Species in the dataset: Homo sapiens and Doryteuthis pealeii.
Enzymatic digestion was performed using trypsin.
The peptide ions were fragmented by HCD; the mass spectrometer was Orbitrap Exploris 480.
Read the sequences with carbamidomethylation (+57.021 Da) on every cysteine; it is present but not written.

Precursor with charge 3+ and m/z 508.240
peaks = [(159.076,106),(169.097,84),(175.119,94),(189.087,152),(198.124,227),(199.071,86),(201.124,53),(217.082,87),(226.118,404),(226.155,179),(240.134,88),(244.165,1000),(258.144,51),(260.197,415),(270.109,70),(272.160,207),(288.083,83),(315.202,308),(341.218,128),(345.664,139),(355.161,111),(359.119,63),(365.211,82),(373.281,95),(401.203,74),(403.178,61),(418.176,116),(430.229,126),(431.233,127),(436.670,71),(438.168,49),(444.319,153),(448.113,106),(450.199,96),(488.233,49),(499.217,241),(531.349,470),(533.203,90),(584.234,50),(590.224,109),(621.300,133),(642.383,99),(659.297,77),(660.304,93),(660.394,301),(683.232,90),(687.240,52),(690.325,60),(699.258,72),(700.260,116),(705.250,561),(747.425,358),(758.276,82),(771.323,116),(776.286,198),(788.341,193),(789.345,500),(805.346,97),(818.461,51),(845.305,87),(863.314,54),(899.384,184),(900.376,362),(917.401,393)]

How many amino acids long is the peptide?
Number of residues: 14.

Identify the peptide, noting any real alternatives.
KECN[Deamidated]GDASESALLK (confident, 99%)

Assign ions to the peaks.
240.13 → b2-H2O
258.14 → b2
260.20 → y2
272.16 → internal SAL
288.08 → internal N[Deamidated]GD
359.12 → internal N[Deamidated]GDA
365.21 → y7-H2O(2+)
373.28 → y3
401.20 → internal ESAL
418.18 → b3
444.32 → y4
448.11 → internal CN[Deamidated]GD
531.35 → y5
533.20 → b4
590.22 → b5
642.38 → y6-H2O
660.39 → y6
687.24 → b6-H2O
705.25 → b6
747.43 → y7
758.28 → b7-H2O
776.29 → b7
818.46 → y8
845.31 → b8-H2O
863.31 → b8

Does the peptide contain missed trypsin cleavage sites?
Missed cleavages: 1; C-terminal to K1.

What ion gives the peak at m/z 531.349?
m/z 531.349 is labelled y5, which refers to the last 5 residues (SALLK), charge 1+.